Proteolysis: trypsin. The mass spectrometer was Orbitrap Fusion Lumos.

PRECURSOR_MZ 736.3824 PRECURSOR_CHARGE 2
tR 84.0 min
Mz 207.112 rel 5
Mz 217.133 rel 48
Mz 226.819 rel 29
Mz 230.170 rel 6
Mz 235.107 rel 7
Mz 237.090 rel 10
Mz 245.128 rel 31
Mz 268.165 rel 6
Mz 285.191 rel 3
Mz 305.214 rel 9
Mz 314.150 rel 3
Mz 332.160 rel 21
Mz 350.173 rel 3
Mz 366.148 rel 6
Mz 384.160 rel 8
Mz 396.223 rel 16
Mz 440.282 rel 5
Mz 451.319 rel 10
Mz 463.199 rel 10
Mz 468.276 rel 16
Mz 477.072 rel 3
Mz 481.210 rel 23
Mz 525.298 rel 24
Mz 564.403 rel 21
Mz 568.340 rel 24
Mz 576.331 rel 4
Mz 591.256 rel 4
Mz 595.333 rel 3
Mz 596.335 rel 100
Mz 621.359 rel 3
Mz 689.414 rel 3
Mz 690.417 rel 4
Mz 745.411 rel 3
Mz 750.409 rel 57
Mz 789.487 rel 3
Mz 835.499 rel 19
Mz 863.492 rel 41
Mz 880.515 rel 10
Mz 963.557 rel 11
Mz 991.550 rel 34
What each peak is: 237.090 (y2) | 384.160 (y3) | 481.210 (y4) | 468.276 (b1) | 525.298 (b2) | 596.335 (b3) | 750.409 (b5) | 863.492 (b6) | 991.550 (b7) | 366.148 (y3-H2O) | 463.199 (y4-H2O) | 591.256 (y5-H2O) | 440.282 (a1) | 568.340 (a3) | 835.499 (a6) | 963.557 (a7) | 207.112 (internal FS-CO) | 217.133 (internal PF-CO) | 235.107 (internal FS) | 245.128 (internal PF) | 268.165 (internal PGL) | 314.150 (internal PFS-H2O) | 332.160 (internal PFS) | 396.223 (internal PGLQ) | 305.214 (intact tag)
Likeliest peptide: (tmtpro)-YGAPGLQPFSM (secure)
Modified residues: a TMTpro tag on the N-terminus; Formula: C62[13C]7H103N13[15N]2O18S; Monoisotopic mass: 1470.7502 Da; Share of listed intensity explained: 83%; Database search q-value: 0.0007; Source protein: Copper-containing nitrite reductase (Bd2608, Q6MK08); Organism: Bdellovibrio bacteriovorus; Specificity: one end was not made by the enzyme; Residues whose order the peaks leave open: P4-G5, S10-M11